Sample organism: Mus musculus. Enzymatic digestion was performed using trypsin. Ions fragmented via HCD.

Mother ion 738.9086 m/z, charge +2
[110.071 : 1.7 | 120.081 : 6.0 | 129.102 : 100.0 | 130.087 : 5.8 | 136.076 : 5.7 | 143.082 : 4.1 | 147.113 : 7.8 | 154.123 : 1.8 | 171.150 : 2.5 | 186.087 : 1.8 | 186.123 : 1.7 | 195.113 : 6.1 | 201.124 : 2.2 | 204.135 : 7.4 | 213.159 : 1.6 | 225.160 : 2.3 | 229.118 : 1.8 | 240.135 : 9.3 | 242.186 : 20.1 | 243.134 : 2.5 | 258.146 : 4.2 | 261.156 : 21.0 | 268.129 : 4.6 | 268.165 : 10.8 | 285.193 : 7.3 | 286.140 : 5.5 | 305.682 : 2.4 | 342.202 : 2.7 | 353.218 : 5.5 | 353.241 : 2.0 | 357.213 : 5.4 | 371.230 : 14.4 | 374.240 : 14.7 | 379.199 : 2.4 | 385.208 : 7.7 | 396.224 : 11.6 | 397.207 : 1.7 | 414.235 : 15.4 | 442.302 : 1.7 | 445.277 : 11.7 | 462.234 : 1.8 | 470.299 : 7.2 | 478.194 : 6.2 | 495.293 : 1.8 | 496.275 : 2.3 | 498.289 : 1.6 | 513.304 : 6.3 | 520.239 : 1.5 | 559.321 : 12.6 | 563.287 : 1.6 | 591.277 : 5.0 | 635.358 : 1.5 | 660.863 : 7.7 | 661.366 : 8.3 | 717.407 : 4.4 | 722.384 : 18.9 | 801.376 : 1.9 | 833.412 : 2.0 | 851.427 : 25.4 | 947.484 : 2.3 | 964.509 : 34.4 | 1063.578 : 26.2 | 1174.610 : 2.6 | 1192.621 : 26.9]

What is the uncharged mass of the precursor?
By the relation M = (m/z − 1.00728) × 2, M is 1475.803 Da.

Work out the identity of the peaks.
147.11 (y1 +K); 204.14 (y2 +G); 261.16 (y3 +G); 374.24 (y4 +L); 445.28 (y5 +A); 559.32 (y6 +N); 722.38 (y7 +Y); 851.43 (y8 +E); 964.51 (y9 +L); 1063.58 (y10 +V); 1192.62 (y11 +E); 660.86 (y12++ +K); 285.19 (b2 +(carb)-LK); 414.24 (b3 +E); 513.30 (b4 +V); 130.09 (y1-NH3); 186.12 (y2-H2O); 357.21 (y4-NH3); 833.41 (y8-H2O); 947.48 (y9-NH3); 1174.61 (y11-H2O); 268.17 (b2-NH3); 396.22 (b3-H2O); 397.21 (b3-NH3); 495.29 (b4-H2O); 496.28 (b4-NH3); 129.10 (a1); 186.09 (internal NA); 201.12 (internal EV-CO); 213.16 (internal VL); 229.12 (internal EV); 240.14 (internal KE-H2O); 243.13 (internal LE); 258.15 (internal KE); 342.20 (internal EVL); 462.23 (internal YNAL); 470.30 (internal KEVL); 478.19 (internal EYNA); 520.24 (internal LEYN); 136.08 (imm Y); 661.37 (y12++ 13C)

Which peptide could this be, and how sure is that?
(carb)-LKEVLEYNALGGK (probable, 90%)

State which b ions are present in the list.
b2, b3 and b4.

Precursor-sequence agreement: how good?
Calculation gives m/z 738.9065, hence an error of +2.9 ppm.

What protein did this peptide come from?
Farnesyl pyrophosphate synthase (Fdps, Q920E5), residues 45 to 57.

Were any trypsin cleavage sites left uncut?
Yes: after K2 (1 in all).